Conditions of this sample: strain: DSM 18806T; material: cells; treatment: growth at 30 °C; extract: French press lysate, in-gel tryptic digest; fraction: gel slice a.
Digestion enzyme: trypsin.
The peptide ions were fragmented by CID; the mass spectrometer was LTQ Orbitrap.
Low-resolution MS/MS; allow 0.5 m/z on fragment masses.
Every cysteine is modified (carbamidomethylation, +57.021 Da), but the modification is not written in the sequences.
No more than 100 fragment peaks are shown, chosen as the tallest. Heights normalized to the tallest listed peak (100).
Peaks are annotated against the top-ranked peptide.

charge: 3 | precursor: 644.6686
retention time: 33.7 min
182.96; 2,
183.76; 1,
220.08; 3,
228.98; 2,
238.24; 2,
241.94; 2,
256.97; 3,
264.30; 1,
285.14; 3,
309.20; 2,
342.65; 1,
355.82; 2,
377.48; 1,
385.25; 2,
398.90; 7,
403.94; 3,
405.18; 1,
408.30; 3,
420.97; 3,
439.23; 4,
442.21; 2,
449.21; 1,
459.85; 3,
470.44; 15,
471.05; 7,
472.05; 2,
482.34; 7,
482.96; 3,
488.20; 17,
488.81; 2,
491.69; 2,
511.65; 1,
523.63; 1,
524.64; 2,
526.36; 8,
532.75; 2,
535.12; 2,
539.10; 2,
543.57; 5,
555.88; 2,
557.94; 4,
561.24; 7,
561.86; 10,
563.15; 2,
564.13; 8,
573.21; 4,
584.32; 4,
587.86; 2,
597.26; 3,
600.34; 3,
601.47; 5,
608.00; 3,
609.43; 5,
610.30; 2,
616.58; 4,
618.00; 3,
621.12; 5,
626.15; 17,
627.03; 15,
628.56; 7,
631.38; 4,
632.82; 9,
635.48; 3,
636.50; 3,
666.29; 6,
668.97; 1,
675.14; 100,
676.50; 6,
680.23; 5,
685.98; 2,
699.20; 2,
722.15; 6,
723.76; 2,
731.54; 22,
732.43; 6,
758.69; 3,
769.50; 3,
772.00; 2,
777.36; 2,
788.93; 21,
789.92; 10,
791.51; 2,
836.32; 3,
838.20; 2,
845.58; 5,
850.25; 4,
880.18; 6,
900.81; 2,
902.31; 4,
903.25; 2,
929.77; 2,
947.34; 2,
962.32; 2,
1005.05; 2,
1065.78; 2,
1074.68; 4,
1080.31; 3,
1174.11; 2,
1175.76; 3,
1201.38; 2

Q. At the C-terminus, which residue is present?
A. Residue: arginine (R).

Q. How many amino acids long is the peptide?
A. A total of 18 residues.

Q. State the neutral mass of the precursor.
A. From (m/z − 1.00728) × 3 we get 1930.984 Da.

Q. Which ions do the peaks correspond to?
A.
* 769.50 = y6
* 532.75 = y9++ +HSA
* 618.00 = y11++ +LG
* 675.14 = y13++ +GG
* 731.54 = y14++ +L
* 488.20 = y14+++
* 788.93 = y15++ +D
* 526.36 = y15+++
* 845.58 = y16++ +L
* 471.05 = b4
* 584.32 = b5 +L
* 626.15 = b13++
* 472.05 = b4 M+1

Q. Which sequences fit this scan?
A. [Gln->pyro-Glu]-QMLDLGGLGHSASLHTRR (99%)

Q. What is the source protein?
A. Aldehyde-alcohol dehydrogenase (C8U37_1337, A0A2T5I843), residues 372 to 389.

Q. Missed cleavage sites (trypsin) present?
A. 1, after R17.